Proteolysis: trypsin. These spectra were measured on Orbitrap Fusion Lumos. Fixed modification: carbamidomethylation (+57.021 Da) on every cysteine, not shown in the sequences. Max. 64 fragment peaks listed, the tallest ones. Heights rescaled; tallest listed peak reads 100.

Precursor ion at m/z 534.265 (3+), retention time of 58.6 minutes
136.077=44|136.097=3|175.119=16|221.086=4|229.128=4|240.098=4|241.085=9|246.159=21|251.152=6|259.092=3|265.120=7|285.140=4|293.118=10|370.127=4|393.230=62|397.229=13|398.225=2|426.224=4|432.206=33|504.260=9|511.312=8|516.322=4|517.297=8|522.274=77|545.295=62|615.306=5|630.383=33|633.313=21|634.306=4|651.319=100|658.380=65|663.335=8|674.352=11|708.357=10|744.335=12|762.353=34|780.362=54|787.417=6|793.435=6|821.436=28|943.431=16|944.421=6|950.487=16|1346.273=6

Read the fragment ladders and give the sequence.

Precursor at m/z 534.265 and 3+, hence neutral mass 1599.773 Da.

Beginning at water plus a proton (19.018), read the y ions from the C-terminus:
y1 175.119: +156.101 = R
y2 246.159: +71.040 = A
y3 393.230: +147.071 = F
y4 522.274: +129.044 = E
y5 651.319: +129.045 = E
y6 780.362: +129.043 = E
y7 943.431: +163.069 = Y
From the last y ion to the whole peptide (MH+): 657.35 = a gap, not read here

Starting from a proton (1.007), the b series reads from the N-terminus:
b? 432.206: +431.199 = a gap, not read here
b? 545.295: +113.089 = L/I
b? 658.380: +113.085 = L/I
b? 821.436: +163.056 = Y
b? 950.487: +129.051 = E

What the steps support is {431.199}LLYEEEFAR; they leave the rest open. Each L may be isoleucine.

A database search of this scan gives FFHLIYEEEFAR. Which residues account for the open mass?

431.199: FFH, 431.196 by calculation
Total: 1599.772 Da calculated, 1599.773 Da from the precursor.

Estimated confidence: near certain
Identified fragments: {"136.077": "Imm-Y", "175.119": "y1", "229.128": "y2-NH3", "246.159": "y2", "251.152": "HL internal", "265.120": "YE-CO internal", "285.140": "FH internal", "293.118": "YE internal", "393.230": "y3", "398.225": "FHL internal", "432.206": "b3", "504.260": "y4-H2O", "511.312": "FHLI internal", "517.297": "a4", "522.274": "y4", "545.295": "b4", "630.383": "a5", "633.313": "y5-H2O", "651.319": "y5", "658.380": "b5", "762.353": "y6-H2O", "780.362": "y6", "821.436": "b6", "943.431": "y7", "950.487": "b7"}